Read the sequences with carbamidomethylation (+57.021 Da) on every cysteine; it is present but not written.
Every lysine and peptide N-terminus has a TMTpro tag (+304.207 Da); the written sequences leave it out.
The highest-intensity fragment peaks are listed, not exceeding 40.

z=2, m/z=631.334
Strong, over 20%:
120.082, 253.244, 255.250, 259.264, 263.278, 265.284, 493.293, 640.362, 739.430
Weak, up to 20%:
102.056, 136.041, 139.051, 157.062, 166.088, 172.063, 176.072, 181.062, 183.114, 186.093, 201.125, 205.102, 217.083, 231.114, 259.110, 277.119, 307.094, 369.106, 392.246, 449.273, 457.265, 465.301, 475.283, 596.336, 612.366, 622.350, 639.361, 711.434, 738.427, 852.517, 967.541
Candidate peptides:
  STFVLDEF - high
Modifications: only the fixed ones
Elemental formula: C53[13C]7H89N9[15N]2O18
Calculated mass: 1260.6563 Da
Intensity explained: 57%
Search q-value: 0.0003
Termini: one end was not made by the enzyme
Order not shown by the fragments: none
What each peak is: immonium E = 102.056, immonium F = 120.082, y1 = 166.088, y2-H2O = 277.119, b1 = 392.246, a2 = 465.301, b2-H2O = 475.283, b2 = 493.293, a3 = 612.366, b3-H2O = 622.350, b3 = 640.362, a4 = 711.434, b4 = 739.430, b5 = 852.517, b6 = 967.541

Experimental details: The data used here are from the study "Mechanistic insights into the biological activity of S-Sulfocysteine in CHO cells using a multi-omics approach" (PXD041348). The sample was sourced from Cricetulus griseus. The study examines how S-sulfocysteine, a cysteine derivative used in feeds, is taken up and metabolized by antibody-producing CHO-K1 GS cells during a fed-batch process. Cells fed cysteine or S-sulfocysteine were sampled over culture days for metabolomics and TMT-based proteomics. These runs are high-pH fractions of one TMT-multiplexed day-10 proteome sample. Sample details: run type: fraction series; strain: CHO-K1 GS; material: cells; extract: tryptic peptides, high pH reversed-phase fraction; fraction: fraction 2. Digestion protease: trypsin. Instrument | timsTOF Pro.